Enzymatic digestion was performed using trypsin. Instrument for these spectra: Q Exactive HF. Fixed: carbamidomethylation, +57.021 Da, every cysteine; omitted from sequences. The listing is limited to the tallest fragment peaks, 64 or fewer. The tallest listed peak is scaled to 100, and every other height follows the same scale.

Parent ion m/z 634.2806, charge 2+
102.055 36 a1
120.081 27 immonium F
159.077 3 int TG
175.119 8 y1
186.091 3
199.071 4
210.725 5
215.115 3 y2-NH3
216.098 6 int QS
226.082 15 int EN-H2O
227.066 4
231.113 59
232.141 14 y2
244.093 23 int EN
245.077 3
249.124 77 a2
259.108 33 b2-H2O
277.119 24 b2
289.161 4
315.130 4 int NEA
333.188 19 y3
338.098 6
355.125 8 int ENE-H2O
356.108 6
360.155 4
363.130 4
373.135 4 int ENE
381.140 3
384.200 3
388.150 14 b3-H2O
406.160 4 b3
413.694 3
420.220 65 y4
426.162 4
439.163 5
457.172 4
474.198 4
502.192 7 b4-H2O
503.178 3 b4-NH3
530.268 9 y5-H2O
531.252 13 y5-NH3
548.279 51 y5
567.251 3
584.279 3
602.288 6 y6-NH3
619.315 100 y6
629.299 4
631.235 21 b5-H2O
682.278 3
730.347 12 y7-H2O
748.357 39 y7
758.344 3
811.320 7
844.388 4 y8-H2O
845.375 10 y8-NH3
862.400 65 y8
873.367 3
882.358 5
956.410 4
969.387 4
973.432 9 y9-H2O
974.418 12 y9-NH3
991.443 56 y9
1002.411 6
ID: EFENEAQSTGR - 0.99
Modifications: none; Molecular formula: C51H78N16O22; Calculated mass: 1266.5477 Da; Error: -0.8 ppm; Backbone bonds with an ion: 9 of 10; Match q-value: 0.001; Neutral mass: 1266.547 Da